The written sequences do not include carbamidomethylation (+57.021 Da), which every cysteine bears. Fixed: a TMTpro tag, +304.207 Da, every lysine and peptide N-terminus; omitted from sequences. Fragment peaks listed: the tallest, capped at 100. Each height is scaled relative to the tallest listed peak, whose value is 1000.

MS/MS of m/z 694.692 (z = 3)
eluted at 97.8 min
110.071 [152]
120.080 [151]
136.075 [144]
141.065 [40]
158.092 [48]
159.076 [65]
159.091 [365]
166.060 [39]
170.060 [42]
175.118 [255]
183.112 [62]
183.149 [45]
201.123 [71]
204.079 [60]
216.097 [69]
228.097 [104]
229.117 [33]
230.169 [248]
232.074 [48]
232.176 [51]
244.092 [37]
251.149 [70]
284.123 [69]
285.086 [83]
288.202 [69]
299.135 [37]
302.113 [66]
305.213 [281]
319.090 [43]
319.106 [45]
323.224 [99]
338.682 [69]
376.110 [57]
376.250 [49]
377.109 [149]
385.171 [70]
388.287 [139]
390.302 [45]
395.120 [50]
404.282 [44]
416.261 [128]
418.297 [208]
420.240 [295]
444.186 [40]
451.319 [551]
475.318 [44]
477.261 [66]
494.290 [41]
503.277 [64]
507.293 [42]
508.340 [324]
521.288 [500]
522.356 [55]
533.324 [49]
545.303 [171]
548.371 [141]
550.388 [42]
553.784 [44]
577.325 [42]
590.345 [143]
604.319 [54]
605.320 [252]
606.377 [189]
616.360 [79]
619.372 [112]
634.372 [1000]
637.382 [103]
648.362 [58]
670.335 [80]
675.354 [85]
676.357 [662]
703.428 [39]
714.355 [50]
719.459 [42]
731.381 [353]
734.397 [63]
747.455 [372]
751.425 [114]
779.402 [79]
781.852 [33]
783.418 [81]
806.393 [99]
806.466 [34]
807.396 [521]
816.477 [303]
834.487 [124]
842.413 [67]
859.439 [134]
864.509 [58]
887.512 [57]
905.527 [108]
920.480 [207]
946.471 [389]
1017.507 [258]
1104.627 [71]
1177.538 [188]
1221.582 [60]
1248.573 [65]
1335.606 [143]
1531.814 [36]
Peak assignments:
175.118 y1
288.202 y2
416.261 y3
545.303 y4
731.381 y5
859.439 y6
946.471 y7
1017.507 y8
1177.538 y9
1248.573 y10
1335.606 y11
420.240 b1
521.288 b2
634.372 b3
747.455 b4
834.487 b5
905.527 b6
158.092 y1-NH3
714.355 y5-NH3
842.413 y6-NH3
503.277 b2-H2O
616.360 b3-H2O
816.477 b5-H2O
887.512 b6-H2O
606.377 a3
719.459 a4
141.065 internal SA-H2O
159.076 internal SA
183.112 internal IS-H2O
201.123 internal IS
204.079 internal AC-CO
216.097 internal SQ
232.074 internal AC
319.106 internal SAC
444.186 internal QWE
159.091 imm W
305.213 whole tag
Assignment: DTLISACASQWEQLR 99%
PTMs: only the fixed ones
Chemical formula: C83[13C]7H145N23[15N]2O29S
Bond coverage: 14 of 14
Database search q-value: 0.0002
Protein match: E3 ubiquitin-protein ligase TRIM47 (Trim47, Q8C0E3)
Residues the ladder does not order: none

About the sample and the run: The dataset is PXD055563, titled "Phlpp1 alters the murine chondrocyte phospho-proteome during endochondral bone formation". organism=Mus musculus. The sample: material: chondrocytes; extract: total protein (unenriched); fraction: 02. Proteins were subjected to digestion with trypsin. The data come from Orbitrap Fusion Lumos.